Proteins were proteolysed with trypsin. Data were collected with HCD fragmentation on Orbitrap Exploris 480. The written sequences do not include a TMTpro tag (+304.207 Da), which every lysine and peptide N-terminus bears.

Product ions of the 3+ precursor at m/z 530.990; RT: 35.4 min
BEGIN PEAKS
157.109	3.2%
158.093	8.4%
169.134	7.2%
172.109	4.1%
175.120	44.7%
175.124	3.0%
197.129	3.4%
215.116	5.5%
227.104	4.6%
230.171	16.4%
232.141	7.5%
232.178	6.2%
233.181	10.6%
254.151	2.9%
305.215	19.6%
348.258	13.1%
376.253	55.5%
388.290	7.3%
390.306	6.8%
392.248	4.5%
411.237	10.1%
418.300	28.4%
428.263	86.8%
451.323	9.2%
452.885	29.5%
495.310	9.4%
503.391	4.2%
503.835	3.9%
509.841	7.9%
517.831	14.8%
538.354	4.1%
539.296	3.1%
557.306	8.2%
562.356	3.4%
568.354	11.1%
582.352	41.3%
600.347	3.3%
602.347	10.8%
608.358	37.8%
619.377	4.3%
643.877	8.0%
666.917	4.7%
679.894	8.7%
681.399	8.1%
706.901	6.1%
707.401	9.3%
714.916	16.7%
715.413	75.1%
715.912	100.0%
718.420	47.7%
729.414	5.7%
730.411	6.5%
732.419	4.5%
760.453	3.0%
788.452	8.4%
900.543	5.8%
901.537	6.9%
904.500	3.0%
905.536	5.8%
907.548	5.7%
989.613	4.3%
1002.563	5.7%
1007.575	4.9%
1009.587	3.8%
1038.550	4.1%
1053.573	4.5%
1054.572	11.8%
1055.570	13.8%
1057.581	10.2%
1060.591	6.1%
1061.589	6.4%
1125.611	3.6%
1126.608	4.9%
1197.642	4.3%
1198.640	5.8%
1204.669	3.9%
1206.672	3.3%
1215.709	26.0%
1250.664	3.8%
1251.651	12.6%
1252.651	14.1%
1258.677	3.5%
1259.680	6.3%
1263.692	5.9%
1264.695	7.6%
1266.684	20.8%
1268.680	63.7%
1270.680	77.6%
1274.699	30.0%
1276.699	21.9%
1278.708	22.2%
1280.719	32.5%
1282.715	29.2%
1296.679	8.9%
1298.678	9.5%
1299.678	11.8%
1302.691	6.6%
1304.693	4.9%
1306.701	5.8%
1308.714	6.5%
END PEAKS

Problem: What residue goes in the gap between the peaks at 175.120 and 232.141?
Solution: The separation is 57.021, consistent with glycine (G) at residue mass 57.021.

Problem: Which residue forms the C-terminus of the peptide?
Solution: Arginine, symbol R.

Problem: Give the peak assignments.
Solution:
ion	m/z
y1-18	157.109
y1-17	158.093
y1	175.120
y2-17	215.116
y2	232.141
internal PVG	254.151
cleaved tag	305.215
a1	348.258
b1	376.253
y4-17	411.237
y4	428.263
y6(2+)	495.310
b4(2+)	517.831
y5-18	539.296
y5	557.306
b5(2+)	582.352
b3	602.347
y8(2+)	608.358
internal PEKE	788.452
y6	989.613
y8	1215.709

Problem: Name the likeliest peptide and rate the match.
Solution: APEKEPVGR
Estimated probability: 99%